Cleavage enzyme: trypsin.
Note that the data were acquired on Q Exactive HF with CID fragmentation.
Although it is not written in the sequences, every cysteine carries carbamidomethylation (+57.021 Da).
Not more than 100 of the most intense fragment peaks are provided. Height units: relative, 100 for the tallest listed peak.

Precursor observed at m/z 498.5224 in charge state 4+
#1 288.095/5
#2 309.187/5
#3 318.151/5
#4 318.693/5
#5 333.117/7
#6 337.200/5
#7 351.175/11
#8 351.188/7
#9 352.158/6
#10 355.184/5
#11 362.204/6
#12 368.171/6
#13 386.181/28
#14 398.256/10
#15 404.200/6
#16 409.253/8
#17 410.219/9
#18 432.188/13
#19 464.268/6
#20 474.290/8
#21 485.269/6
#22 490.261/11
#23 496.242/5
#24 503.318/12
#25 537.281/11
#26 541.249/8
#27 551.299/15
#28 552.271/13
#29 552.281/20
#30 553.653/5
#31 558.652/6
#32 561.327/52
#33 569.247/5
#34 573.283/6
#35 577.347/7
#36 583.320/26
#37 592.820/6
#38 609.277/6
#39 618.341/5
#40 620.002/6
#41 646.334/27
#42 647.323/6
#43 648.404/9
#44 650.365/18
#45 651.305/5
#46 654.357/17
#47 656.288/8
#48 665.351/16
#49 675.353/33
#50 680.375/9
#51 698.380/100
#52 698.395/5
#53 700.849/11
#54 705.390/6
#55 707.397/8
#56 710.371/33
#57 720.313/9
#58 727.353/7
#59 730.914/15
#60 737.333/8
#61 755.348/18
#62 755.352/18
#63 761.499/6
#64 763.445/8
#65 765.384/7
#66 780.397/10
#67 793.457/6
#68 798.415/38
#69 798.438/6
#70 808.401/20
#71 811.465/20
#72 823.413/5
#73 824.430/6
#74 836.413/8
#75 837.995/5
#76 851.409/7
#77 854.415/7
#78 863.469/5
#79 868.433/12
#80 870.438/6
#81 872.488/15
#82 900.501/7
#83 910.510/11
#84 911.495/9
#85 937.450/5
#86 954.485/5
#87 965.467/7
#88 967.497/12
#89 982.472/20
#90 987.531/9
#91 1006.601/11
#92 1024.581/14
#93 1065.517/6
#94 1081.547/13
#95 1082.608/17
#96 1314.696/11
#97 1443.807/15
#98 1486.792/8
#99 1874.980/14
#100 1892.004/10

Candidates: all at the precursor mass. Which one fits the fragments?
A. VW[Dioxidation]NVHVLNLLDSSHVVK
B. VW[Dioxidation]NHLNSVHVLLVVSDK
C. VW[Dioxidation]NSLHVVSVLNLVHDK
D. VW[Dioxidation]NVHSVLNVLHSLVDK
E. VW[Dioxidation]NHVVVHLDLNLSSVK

Answer D: VW[Dioxidation]NVHSVLNVLHSLVDK.

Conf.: probable, 85%
What each peak is: 698.380 = y6 | 561.327 = y5 | 811.465 = y7 | 755.348 = b6 | 1443.807 = y13-NH3 | 730.914 = y13++ | 1874.980 = y16-NH3 | 1024.581 = y9 | 432.188 = b3 | 1081.547 = b9 | 967.497 = b8 | 351.175 = NVH internal | 1892.004 = y16 | 680.375 = y6-H2O | 737.333 = b6-H2O | 474.290 = y4 | 836.413 = b7-H2O | 854.415 = b7 | 727.353 = a6 | 793.457 = y7-H2O | 404.200 = a3 | 558.652 = y15+++ | 569.247 = W[Dioxidation]NVH internal